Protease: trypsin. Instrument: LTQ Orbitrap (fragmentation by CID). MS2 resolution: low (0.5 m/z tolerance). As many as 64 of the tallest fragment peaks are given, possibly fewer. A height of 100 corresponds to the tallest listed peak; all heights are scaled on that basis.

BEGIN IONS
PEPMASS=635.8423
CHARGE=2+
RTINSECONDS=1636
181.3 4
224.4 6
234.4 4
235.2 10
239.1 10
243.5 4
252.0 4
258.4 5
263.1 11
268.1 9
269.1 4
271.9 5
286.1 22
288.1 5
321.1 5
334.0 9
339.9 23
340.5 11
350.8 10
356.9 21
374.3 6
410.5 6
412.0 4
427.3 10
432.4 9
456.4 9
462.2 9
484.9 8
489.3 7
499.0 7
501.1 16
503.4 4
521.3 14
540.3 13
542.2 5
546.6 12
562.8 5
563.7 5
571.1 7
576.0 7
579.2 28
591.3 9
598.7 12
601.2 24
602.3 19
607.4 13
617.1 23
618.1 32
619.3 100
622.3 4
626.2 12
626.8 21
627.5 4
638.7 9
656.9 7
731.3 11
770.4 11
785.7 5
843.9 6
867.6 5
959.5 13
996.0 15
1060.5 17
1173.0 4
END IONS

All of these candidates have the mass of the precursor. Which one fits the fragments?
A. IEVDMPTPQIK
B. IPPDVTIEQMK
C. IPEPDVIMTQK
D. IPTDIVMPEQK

Candidate D. Matched b and y ions by option: 3 for A, 2 for B, 3 for C and 9 for D.

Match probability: 99%
Marked peaks: 501.1 (y4), 731.3 (y6), 959.5 (y8), 1060.5 (y9), 579.2 (y10^2), 427.3 (b4), 540.3 (b5), 770.4 (b7), 867.6 (b8), 622.3 (b6-17), 626.8 (precursor-18^2)